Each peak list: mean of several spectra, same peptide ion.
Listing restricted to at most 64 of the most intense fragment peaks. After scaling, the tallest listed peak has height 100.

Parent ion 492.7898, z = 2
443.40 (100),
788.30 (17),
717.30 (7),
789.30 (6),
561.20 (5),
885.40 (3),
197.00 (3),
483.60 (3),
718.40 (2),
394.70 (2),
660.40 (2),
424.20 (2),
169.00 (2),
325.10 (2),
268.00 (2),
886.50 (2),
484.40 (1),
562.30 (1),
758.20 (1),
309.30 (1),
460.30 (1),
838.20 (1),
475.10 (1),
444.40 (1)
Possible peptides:
1) VPAGVTLAEK (99%)
Mods: none | Elemental formula: C44H77N11O14 | Monoisotopic mass: 983.5651 Da | Share of listed intensity explained: 94% | From protein: Periplasmic oligopeptide-binding protein OppA (oppA, P23843) | Position in protein: 29-38 | Order taken from the database: T6-K10
Interpreted peaks: a2 = 169.00, b2 = 197.00, b4 = 325.10, y8 2+ = 394.70, b5 = 424.20, y9 2+ = 443.40, parent-H2O 2+ = 483.60, y5 = 561.20, y5 iso1 = 562.30, y6 = 660.40, y7 = 717.30, y7 iso1 = 718.40, y8 = 788.30, y8 iso1 = 789.30, y9 = 885.40, y9 iso1 = 886.50

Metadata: Species of origin: Escherichia coli. Fragmentation used: CID. Low-resolution MS/MS; allow 0.5 m/z on fragment masses.